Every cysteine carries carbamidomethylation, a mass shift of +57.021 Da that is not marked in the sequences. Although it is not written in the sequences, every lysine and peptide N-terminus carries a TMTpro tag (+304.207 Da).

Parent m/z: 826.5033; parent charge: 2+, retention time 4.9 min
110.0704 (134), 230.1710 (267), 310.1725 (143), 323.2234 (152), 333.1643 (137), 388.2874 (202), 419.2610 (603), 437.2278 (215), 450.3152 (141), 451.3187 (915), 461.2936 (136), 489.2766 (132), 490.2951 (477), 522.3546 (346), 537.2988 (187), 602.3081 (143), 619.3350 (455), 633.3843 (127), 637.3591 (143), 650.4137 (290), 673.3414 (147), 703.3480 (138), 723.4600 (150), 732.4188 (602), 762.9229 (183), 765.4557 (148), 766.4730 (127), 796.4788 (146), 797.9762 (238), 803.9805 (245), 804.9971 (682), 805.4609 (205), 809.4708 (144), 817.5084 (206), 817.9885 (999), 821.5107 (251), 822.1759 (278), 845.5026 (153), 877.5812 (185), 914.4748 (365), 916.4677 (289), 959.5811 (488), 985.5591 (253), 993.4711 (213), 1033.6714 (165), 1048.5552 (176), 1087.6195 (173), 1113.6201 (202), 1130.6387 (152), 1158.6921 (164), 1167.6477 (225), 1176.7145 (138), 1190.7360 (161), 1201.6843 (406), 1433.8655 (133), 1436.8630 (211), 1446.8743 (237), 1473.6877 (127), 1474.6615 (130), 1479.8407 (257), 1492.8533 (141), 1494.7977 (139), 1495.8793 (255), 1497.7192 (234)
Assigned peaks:
y(1)+ +K: 451.3187
y(2)+ +A: 522.3546
y(3)+ +Q: 650.4137
y(6)+ +LLR[Deamidated]: 1033.6714
b(1)+ +N: 419.2610
b(2)+ +A: 490.2951
b(3)+ +E: 619.3350
b(4)+ +L: 732.4188
b(5)+ +L: 845.5026
b(7)+ +R[Deamidated]Q: 1130.6387
b(8)+ +A: 1201.6843
y(3)-NH3+: 633.3843
b(3)-NH3+: 602.3081
b(6)-NH3+: 985.5591
b(7)-NH3+: 1113.6201
a(5)+: 817.5084
p-NH3++: 817.9885
Best candidate: NAELLR[Deamidated]QAK (prob. 0.90)
Chemical formula: C60[13C]14H128N16[15N]4O21; Monoisotopic mass: 1650.9914 Da; Error: +0.4 ppm; Intensity explained: 41%; Cleavages seen: 8 of 8; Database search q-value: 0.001; From protein: Glial fibrillary acidic protein (GFAP, P14136); Neutral mass: 1650.992 Da; Order taken from the database: none

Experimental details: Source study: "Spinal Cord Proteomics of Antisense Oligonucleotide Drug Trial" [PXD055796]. The material is from Homo sapiens. Sample conditions: run type: fraction series; material: spinal cord tissue; extract: high-pH reversed-phase peptide fraction; fraction: 05. Proteins were subjected to digestion with trypsin. Which instrument and fragmentation? Orbitrap Astral and HCD.